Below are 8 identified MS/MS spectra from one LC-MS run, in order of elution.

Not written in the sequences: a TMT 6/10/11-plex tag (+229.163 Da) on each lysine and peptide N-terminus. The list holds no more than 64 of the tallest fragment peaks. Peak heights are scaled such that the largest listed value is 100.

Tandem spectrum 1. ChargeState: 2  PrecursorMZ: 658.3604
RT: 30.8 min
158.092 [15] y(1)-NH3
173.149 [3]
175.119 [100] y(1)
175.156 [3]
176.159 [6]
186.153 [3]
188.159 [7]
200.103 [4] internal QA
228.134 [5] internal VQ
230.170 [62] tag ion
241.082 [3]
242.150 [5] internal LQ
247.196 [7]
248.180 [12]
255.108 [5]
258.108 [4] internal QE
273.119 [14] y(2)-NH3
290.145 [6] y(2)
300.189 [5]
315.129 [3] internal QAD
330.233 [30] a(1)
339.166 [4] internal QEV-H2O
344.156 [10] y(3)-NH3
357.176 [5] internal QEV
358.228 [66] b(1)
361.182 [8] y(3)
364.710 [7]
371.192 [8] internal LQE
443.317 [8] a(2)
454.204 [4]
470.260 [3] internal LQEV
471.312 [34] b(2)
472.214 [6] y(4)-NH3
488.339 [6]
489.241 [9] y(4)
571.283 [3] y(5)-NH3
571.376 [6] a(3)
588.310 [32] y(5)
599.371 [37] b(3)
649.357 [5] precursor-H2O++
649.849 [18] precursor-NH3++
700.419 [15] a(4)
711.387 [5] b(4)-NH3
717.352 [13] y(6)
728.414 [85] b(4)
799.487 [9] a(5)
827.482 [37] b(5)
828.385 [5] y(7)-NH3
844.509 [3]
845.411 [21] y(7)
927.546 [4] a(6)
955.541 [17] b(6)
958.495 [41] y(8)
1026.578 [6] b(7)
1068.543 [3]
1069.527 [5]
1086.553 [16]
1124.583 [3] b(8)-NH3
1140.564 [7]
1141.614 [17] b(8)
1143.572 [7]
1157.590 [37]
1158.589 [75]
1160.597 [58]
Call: QLQEVQADR
Confidence: near certain
Also possible: nothing close

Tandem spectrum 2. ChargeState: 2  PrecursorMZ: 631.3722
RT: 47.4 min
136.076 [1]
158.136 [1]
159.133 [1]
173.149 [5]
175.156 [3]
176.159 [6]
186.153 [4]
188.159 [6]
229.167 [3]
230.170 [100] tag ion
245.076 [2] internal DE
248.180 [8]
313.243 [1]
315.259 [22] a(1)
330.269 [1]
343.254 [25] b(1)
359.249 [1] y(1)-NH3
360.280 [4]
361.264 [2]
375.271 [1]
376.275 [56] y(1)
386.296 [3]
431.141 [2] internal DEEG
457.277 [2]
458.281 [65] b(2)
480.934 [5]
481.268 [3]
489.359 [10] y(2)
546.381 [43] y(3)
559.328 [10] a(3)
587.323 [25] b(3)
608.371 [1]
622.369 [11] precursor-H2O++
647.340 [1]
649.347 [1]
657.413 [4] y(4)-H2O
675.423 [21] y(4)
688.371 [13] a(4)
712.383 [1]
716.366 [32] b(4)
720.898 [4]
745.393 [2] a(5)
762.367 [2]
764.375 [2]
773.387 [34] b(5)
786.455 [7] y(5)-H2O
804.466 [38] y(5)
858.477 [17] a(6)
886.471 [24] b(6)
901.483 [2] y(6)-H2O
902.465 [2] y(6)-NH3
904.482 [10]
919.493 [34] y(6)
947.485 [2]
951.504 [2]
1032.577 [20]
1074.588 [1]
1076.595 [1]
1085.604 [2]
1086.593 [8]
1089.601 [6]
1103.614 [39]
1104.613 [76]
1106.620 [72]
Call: LDEEGIK
Confidence: near certain
Also possible: nothing close

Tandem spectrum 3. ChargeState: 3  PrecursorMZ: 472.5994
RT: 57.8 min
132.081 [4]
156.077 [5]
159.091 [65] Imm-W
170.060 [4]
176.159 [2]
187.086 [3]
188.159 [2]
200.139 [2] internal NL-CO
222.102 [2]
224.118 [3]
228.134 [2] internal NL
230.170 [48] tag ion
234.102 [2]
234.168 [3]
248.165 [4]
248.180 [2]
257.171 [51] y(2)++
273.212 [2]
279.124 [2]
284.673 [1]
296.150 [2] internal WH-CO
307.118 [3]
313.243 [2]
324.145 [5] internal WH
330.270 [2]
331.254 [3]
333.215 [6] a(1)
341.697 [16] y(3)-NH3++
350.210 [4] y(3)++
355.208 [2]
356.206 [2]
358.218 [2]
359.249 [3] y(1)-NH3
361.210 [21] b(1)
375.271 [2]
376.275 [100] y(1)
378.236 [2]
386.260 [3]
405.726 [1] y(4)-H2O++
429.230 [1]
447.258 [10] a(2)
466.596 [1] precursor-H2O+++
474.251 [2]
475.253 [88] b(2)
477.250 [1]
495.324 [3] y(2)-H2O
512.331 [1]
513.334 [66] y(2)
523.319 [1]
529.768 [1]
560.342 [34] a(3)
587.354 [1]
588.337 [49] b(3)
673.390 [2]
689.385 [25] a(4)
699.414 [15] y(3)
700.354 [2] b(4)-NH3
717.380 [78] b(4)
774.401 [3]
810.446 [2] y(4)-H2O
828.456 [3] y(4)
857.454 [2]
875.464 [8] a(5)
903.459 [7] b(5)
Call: MNLEWHK
Confidence: near certain
Also possible: nothing close

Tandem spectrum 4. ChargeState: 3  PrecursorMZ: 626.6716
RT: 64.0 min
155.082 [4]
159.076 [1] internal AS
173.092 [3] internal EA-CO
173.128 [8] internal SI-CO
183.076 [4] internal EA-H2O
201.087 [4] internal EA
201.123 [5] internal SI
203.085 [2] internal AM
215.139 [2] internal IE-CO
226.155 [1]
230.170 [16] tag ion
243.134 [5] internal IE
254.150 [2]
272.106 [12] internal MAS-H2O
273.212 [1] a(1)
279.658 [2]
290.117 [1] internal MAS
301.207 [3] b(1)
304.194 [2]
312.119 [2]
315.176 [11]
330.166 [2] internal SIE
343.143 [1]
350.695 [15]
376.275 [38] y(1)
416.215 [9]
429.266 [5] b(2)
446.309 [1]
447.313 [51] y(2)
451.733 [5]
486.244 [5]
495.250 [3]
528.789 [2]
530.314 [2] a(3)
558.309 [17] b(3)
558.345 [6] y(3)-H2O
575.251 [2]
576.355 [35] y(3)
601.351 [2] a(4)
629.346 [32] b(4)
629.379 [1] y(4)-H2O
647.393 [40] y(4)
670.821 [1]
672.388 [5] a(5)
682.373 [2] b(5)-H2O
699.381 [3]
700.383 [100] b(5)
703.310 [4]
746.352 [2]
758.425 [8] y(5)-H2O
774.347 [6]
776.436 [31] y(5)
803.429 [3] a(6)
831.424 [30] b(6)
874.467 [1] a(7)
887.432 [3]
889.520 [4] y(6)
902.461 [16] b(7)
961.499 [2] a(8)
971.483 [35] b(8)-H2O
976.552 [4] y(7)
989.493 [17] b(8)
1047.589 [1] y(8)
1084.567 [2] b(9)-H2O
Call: AQEAAMASIEAEAK
Confidence: near certain
Also possible: nothing close

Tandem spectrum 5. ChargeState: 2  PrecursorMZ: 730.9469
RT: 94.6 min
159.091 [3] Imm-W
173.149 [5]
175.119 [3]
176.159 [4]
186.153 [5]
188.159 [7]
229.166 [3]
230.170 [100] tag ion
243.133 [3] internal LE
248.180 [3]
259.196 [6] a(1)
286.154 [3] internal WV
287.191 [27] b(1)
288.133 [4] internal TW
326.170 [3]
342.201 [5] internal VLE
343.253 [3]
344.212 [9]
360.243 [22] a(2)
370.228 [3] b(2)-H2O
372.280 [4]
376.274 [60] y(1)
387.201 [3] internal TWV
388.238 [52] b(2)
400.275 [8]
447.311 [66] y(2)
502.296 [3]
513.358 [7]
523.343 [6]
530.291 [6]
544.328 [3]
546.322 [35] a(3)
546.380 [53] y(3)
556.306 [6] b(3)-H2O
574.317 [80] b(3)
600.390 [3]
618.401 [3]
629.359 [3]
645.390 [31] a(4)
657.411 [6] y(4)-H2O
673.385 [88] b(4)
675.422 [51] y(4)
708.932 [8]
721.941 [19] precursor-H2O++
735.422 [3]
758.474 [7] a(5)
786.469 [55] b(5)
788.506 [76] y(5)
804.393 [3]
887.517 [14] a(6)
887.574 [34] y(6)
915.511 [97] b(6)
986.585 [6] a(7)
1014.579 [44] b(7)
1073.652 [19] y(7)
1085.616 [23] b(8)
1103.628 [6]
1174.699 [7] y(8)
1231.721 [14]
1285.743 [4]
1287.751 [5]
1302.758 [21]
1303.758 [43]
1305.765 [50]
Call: GTWVLEVAK
Confidence: near certain
Also possible: nothing close

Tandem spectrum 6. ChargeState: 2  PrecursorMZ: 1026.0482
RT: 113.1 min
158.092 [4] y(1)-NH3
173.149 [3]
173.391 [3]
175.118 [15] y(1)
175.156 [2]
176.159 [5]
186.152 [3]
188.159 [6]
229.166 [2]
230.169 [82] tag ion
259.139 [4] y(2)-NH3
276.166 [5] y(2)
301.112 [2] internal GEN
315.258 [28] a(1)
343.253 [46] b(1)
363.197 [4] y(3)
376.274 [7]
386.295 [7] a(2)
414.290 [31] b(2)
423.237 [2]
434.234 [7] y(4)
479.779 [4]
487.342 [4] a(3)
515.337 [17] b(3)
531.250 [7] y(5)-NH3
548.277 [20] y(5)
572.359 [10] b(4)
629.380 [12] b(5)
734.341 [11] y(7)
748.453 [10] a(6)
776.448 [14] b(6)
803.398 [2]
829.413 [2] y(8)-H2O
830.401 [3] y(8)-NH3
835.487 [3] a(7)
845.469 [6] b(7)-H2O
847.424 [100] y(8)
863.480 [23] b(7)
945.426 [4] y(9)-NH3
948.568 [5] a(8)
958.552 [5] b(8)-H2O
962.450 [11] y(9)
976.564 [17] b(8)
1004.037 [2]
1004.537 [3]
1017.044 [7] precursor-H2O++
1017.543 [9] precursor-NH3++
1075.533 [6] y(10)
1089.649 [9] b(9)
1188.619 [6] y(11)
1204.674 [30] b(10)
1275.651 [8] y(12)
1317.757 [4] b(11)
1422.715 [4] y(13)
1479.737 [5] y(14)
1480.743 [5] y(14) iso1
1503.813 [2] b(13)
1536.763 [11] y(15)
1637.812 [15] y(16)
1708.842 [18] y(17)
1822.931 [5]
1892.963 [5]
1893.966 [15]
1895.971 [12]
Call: LATGGFSLIDLGENASTR
Confidence: near certain
Also possible: nothing close

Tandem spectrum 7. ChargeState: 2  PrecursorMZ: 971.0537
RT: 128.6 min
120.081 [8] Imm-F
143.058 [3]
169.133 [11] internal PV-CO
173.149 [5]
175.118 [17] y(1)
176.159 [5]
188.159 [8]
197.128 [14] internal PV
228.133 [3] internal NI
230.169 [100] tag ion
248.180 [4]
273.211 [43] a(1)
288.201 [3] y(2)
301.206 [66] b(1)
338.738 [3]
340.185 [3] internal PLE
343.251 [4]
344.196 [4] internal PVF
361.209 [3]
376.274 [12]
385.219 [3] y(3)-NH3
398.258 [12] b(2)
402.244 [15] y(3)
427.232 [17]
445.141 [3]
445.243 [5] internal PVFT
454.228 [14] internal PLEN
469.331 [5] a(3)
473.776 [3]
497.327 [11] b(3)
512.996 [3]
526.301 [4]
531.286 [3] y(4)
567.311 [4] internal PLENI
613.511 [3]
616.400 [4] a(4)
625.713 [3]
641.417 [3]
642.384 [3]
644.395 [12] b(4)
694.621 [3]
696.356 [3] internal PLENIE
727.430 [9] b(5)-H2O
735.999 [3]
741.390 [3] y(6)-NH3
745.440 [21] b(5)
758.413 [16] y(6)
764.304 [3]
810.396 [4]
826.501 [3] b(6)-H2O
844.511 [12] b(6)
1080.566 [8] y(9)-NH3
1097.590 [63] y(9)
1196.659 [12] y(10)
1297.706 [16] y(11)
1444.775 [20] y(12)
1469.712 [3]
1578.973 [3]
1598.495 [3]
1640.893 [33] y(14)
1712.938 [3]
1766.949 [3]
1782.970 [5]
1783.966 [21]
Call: APVFTVPLENIENLR
Confidence: near certain
Also possible: nothing close

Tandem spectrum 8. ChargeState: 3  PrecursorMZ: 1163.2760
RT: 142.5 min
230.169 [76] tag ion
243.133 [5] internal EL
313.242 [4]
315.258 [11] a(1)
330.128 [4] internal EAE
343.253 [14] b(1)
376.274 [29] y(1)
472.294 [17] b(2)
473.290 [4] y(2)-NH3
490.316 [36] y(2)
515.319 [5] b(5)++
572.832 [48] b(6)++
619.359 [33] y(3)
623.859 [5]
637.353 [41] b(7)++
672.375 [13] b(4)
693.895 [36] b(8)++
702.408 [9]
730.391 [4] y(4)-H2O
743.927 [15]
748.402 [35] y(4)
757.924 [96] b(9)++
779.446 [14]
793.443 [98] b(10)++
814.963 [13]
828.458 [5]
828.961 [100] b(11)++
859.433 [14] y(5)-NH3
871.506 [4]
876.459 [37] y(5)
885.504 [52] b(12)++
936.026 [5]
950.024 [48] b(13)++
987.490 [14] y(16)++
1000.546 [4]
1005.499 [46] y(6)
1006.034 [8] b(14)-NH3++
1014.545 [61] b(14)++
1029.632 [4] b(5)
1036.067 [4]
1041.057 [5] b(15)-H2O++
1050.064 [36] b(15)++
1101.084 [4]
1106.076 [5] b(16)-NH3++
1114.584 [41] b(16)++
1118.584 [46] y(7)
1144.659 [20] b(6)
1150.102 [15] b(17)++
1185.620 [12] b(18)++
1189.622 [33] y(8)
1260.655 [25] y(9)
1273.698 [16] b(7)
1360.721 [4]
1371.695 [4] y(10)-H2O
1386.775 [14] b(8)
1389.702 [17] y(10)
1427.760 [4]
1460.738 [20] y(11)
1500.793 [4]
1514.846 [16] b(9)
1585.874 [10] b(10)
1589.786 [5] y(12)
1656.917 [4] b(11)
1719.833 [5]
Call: LEAEKDELQAALEEAEAALEQEENK
Confidence: near certain
Also possible: nothing close

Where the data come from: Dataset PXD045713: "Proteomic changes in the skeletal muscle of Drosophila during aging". Organism of origin: Drosophila melanogaster. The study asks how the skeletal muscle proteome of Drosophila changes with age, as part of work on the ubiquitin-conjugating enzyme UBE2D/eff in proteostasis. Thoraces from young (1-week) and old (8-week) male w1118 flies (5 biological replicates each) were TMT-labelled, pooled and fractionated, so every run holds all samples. The sample: run type: fraction series; strain: w1118; material: thorax (skeletal muscle), male; mixed conditions: age 1 week and 8 weeks; fraction: 4. For digestion, trypsin was used. Note that the data were acquired on Orbitrap Fusion with HCD fragmentation.